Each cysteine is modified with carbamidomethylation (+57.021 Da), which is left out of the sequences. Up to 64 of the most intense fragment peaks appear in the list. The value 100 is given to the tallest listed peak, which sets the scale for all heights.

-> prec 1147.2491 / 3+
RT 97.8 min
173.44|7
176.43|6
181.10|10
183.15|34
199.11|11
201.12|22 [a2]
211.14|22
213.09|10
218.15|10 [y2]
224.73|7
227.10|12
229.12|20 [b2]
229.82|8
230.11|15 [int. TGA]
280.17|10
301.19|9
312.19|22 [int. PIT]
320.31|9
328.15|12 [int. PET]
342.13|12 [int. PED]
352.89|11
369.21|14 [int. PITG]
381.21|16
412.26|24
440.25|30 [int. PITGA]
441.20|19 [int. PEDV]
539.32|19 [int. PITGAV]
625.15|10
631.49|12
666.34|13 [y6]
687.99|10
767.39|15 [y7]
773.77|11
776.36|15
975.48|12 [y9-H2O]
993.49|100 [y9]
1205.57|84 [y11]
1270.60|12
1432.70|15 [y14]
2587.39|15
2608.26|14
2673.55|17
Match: DIVPTVTWGTSPEDVVPITGAVPDPETFATEAK
Conf.: weak, 60%

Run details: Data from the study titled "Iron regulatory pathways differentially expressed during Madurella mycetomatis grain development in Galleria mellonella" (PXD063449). The sample originates from Madurella mycetomatis. Recorded for this sample: strain: MM55; material: mycelia; treatment: iron limitation; time: 7 days; medium: iron-deplete yeast nitrogen base with glucose and glutamine, pH 6.5; extract: SDS lysate, FASP tryptic digest. Proteins were proteolysed with trypsin. Recorded with HCD fragmentation (instrument: Q Exactive).